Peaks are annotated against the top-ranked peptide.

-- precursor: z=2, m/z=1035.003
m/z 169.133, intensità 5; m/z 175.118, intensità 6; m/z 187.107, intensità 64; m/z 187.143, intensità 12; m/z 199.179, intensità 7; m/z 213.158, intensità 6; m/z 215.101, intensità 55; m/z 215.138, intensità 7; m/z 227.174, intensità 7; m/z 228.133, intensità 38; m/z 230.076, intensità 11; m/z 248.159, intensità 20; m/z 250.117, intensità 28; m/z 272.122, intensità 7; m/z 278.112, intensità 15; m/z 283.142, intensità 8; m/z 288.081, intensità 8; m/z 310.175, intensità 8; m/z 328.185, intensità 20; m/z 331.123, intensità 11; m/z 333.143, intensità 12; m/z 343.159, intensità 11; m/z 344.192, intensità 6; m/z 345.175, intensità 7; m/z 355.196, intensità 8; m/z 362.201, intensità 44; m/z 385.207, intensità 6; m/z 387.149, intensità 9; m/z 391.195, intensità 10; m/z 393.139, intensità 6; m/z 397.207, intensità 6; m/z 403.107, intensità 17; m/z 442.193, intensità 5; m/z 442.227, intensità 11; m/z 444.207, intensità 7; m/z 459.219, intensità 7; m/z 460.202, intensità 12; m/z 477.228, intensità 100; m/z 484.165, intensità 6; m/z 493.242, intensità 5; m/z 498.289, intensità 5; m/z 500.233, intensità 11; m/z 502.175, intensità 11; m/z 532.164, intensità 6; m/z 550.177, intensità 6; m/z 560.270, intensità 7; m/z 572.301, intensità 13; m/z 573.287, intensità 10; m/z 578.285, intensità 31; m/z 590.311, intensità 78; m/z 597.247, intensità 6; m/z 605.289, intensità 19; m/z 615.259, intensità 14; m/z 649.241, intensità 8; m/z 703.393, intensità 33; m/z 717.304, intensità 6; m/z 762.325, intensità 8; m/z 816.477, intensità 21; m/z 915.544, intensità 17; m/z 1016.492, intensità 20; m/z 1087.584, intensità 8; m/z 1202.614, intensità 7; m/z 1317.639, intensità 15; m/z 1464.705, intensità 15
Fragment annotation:
y2	248.16
y3	362.20
y4	477.23
y5	590.31
y6	703.39
y7	816.48
y8	915.54
y10	1087.58
y11	1202.61
y12	1317.64
y13	1464.71
b2	215.10
b3	328.19
b4	442.23
b5	605.29
y3-H2O	344.19
y3-NH3	345.18
y4-H2O	459.22
y4-NH3	460.20
y5-H2O	572.30
y5-NH3	573.29
b3-H2O	310.18
a2	187.11
LI-CO internal	199.18
VI internal	213.16
LI internal	227.17
IN internal	228.13
N(+0.98)N internal	230.08
NY-CO internal	250.12
GDV internal	272.12
NY internal	278.11
DDG internal	288.08
N(+0.98)NT internal	331.12
LN(+0.98)N internal	343.16
GDVL internal	385.21
DGDV internal	387.15
INY internal	391.20
DDGD internal	403.11
LN(+0.98)NT internal	444.21
Sequence: DVINYFDDGDVLILN(+0.98)NTK [95%]
Molecular formula: C92H141N21O33; Monoisotopic mass: 2068.0001 Da; Precursor neutral mass: 2067.991 Da; Order not fixed by the main ion series: D1-V2, G9-D10, T17-K18

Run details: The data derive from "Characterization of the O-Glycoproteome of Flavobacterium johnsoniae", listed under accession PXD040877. The sample was obtained from Flavobacterium johnsoniae UW101. Experimental condition: strain: UW101; material: soluble fraction; extract: SDS-PAGE gel bands, trypsin digest. The enzyme used for digestion was trypsin. Run on Orbitrap Fusion Lumos.